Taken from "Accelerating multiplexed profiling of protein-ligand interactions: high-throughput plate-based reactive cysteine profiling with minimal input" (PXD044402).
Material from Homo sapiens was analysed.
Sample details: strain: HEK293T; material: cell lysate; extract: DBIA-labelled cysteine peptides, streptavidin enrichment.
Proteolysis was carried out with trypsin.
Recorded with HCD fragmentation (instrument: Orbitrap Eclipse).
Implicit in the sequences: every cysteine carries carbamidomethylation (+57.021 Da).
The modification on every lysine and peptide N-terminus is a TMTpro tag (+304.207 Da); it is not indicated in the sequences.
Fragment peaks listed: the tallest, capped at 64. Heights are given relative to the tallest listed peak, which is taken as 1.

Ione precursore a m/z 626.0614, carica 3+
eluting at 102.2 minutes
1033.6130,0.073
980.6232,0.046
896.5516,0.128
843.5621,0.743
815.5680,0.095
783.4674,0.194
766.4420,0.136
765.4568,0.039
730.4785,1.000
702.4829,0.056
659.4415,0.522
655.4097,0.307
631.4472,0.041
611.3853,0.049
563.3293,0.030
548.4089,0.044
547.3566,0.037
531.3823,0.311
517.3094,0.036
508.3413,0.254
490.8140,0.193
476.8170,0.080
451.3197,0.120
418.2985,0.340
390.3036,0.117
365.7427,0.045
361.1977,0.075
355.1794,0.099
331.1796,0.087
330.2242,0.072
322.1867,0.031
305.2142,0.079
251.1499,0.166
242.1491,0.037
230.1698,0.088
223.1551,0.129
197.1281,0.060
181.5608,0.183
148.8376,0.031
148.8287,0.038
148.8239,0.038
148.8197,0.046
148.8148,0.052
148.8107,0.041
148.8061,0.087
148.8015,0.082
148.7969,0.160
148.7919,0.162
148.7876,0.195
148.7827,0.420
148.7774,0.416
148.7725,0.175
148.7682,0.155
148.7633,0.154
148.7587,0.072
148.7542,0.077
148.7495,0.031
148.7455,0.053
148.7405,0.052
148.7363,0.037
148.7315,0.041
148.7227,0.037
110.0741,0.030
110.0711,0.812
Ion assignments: 451.3197 [y1] | 508.3413 [y2] | 655.4097 [y3] | 783.4674 [y4] | 896.5516 [y5] | 1033.6130 [y6] | 517.3094 [y6^2] | 418.2985 [b1] | 531.3823 [b2] | 659.4415 [b3] | 730.4785 [b4] | 843.5621 [b5] | 980.6232 [b6] | 490.8140 [b6^2] | 547.3566 [b7^2] | 611.3853 [b8^2] | 765.4568 [y4-H2O] | 766.4420 [y4-NH3] | 390.3036 [a1] | 631.4472 [a3] | 702.4829 [a4] | 815.5680 [a5] | 223.1551 [int(LH-CO)] | 242.1491 [int(LQ)] | 251.1499 [int(LH)] | 322.1867 [int(ALH)] | 110.0711 [immonium H] | 305.2142 [intact tag]
Best hit: ILQALHLQFGK 99%
Elemental formula: C76[13C]14H148N18[15N]4O20 | Calculated mass: 1875.1591 Da | Explained intensity: 63% | Species: Homo sapiens | Residues whose order the peaks leave open: none